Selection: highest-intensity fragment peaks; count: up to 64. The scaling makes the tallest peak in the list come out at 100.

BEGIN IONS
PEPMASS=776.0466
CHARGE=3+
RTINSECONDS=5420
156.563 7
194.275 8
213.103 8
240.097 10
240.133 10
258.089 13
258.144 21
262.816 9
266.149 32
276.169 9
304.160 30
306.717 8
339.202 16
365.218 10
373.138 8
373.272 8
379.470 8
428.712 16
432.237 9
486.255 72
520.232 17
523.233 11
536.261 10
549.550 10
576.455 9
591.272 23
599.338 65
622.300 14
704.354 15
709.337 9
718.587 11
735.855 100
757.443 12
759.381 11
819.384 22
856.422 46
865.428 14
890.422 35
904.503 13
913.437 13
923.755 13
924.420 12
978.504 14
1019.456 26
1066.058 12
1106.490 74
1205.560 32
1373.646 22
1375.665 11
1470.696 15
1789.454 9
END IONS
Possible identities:
1) [+57.0215]-LSVEIPC[+57.0215]PPAVSEADLATDER (0.70)
2) none of these (0.30)
Neutral mass: 2325.118 Da
Peaks accounted for:
* 304.160 = y2
* 520.232 = y4
* 591.272 = y5
* 704.354 = y6
* 819.384 = y7
* 890.422 = y8
* 1019.456 = y9
* 1106.490 = y10
* 1205.560 = y11
* 1373.646 = y13
* 1470.696 = y14
* 735.855 = y14^2
* 258.144 = b2
* 486.255 = b4
* 599.338 = b5
* 856.422 = b7
* 240.133 = b2-H2O
* 339.202 = b3-H2O
* 258.089 = int PC[+57.0215]
* 266.149 = int PPA
* 365.218 = int PPAV
* 523.233 = int PC[+57.0215]PPA
* 622.300 = int PC[+57.0215]PPAV

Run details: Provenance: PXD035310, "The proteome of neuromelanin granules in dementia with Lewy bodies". The origin of the sample is Homo sapiens. Protease for the digest: trypsin. Acquired on Orbitrap Fusion Lumos with HCD.